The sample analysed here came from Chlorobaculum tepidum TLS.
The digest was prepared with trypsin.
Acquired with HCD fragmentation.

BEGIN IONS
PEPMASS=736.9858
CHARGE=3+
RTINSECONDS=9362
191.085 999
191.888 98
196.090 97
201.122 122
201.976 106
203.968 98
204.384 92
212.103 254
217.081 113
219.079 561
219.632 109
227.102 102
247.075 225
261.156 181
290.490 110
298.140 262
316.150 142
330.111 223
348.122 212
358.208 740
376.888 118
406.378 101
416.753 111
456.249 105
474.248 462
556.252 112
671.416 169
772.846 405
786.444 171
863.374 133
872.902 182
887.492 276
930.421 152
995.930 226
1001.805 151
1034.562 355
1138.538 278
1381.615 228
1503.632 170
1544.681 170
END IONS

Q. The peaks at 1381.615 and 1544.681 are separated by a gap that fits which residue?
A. Measured gap 163.066 versus residue mass 163.063: a match to tyrosine (Y).

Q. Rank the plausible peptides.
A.
1. SMMDTVYNEFKDMQMPNK (confidence 0.99)

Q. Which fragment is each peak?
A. y2 +NK = 261.16, y3 +P = 358.21, y7 = 863.37, y9 +FK = 1138.54, y11 +NE = 1381.62, y12 +Y = 1544.68, y12++ = 772.85, y14++ +TV = 872.90, y15++ +D = 930.42, y16++ +M = 995.93, b2 +SM = 219.08, a2 = 191.09, int. TV = 201.12, int. PN = 212.10, int. DT = 217.08, int. MD = 247.08, int. DTV-H2O = 298.14, int. DTV = 316.15, int. MDT-H2O = 330.11, int. MDT = 348.12

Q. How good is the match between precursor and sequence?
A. By calculation the m/z is 736.9859, which means an error of -0.2 ppm.

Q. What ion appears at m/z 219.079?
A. Ion b2 is the peak at m/z 219.079: the first 2 residues (SM), charge 1+.

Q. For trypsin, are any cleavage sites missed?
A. 1 missed, following K11.